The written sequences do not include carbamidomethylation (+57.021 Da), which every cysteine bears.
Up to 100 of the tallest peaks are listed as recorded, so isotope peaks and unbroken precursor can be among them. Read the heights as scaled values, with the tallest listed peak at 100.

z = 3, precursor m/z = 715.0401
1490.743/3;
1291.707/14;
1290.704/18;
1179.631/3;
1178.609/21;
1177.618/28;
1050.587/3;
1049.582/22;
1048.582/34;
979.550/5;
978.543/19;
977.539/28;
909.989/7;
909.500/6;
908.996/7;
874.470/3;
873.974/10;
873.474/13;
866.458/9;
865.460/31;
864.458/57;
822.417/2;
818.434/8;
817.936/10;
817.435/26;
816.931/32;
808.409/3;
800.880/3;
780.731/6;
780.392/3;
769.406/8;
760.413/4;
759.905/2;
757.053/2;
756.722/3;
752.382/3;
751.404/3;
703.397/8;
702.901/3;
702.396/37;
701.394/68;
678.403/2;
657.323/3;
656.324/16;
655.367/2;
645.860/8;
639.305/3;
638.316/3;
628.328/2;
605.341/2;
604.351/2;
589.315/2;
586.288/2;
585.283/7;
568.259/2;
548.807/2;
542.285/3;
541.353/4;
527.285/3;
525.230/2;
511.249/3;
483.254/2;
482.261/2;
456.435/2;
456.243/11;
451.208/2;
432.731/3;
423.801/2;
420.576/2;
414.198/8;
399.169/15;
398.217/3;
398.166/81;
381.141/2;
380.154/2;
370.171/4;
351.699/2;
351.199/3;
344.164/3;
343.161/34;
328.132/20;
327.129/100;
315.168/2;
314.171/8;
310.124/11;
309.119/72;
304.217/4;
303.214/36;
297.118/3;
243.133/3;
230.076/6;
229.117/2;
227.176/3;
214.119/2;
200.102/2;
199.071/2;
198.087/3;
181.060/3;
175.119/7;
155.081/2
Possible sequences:
1. [-17.0265]-QSQAINDLLEAIYPSVDKR (prob. 0.99)
Modifications: cyclisation to pyroglutamate on the N-terminus
Explained intensity: 86%
Bonds covered: 13 of 18
Protein match: Zinc finger protein 800 (ZNF800, Q2TB10)
Species: Homo sapiens
Order taken from the database: Q1-S2, D7-L8, P14-D17
Peaks accounted for: b_3+ = 327.13, b_4+ = 398.17, b_3-H2O+ = 309.12, y_6+ = 701.39, y_7+ = 864.46, y_6+ isotope = 702.40, y_2+ = 303.21, IND internal = 343.16, y_9+ = 1048.58, y_14++ = 816.93, y_7+ isotope = 865.46, y_10+ = 1177.62, y_8+ = 977.54, y_14++ isotope = 817.44, y_9+ isotope = 1049.58, b_3+ isotope = 328.13, y_8+ isotope = 978.54, y_11+ = 1290.70, b_4+ isotope = 399.17, y_11+ isotope = 1291.71, y_15++ = 873.47, INDL internal = 456.24, b_3-H2O+ isotope = 310.12, y_14++ 2nd isotope = 817.94, y_15++ isotope = 873.97, y_7+ 2nd isotope = 866.46, AIND internal = 414.20, y_6+ 2nd isotope = 703.40, LEA internal = 314.17, y_14++ 3rd isotope = 818.43, y_11++ = 645.86, y_1+ = 175.12, y_16++ = 909.00, y_16++ isotope = 909.50, ND internal = 230.08, y_8+ 2nd isotope = 979.55, a_4+ = 370.17, y_2+ isotope = 304.22, y_13++ isotope = 760.41, y_6++ = 351.20, PSVDK internal = 527.29, b_5+ = 511.25, y_15++ 2nd isotope = 874.47, IND internal isotope = 344.16, y_13-NH3++ = 751.40, y_9+ 2nd isotope = 1050.59, y_7++ = 432.73, LE internal = 243.13, b_2-H2O+ = 181.06, LL internal = 227.18, y_6++ isotope = 351.70, b_4-NH3+ = 381.14, y_13++ = 759.91, DL internal = 229.12, b_2+ = 199.07, b_4-H2O+ = 380.15, QA internal = 200.10, y_10++ = 589.32, a_5+ = 483.25

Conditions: The sample material stems from Homo sapiens. The protein sample was treated with trypsin for digestion. Ion dissociation was performed by HCD.